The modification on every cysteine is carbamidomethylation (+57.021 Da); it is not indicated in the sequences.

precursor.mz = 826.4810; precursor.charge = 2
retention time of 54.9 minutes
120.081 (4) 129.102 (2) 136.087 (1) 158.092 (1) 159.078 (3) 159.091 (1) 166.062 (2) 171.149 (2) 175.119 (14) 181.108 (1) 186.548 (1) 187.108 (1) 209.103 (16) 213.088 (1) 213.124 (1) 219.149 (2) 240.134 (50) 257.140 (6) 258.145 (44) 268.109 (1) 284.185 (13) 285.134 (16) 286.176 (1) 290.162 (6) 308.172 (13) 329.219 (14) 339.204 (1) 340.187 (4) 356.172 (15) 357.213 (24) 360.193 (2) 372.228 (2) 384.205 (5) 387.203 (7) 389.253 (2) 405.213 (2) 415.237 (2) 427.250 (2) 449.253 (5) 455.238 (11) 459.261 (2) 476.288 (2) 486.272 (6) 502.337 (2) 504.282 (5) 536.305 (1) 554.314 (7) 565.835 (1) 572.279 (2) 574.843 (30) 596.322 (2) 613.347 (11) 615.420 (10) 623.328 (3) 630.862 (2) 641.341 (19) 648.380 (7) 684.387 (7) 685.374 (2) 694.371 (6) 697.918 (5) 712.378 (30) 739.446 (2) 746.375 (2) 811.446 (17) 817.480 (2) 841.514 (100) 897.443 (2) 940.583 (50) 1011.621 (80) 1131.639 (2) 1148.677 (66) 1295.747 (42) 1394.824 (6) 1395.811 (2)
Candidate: ASVVFHAVPELLTLR
Assignment confidence: 99%
Share of listed intensity explained: 90%; Cleavages seen: 11 of 14; Precursor neutral mass: 1650.947 Da; Order not fixed by the main ion series: A1-S2, P9-E10, T13-L14
What each peak is:
- immonium F, 120.081
- y1-NH3, 158.092
- b2, 159.078
- y1, 175.119
- int. HA-CO, 181.108
- int. SV, 187.108
- int. HA, 209.103
- b3-H2O, 240.134
- int. FH-CO, 257.140
- b3, 258.145
- int. FH, 285.134
- int. SVV, 286.176
- int. HAV, 308.172
- a4, 329.219
- b4-H2O, 339.204
- int. PEL, 340.187
- int. FHA, 356.172
- b4, 357.213
- y3-NH3, 372.228
- int. VFH, 384.205
- y3, 389.253
- int. VFHA, 455.238
- a5, 476.288
- b5-H2O, 486.272
- y4, 502.337
- b5, 504.282
- y10-H2O++, 565.835
- y10++, 574.843
- a6, 613.347
- y5, 615.420
- b6-H2O, 623.328
- b6, 641.341
- y11++, 648.380
- a7, 684.387
- b7-H2O, 694.371
- y12++, 697.918
- b7, 712.378
- b8, 811.446
- prec-H2O++, 817.480
- y7, 841.514
- y8, 940.583
- y9, 1011.621
- y10, 1148.677
- y11, 1295.747
- y12, 1394.824

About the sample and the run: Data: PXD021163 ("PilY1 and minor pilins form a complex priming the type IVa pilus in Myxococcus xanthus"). organism=Myxococcus xanthus DK 1622. Experimental condition: strain: DK1622 derivative. The enzyme used for digestion was trypsin. Measurements were performed with Q Exactive as the instrument.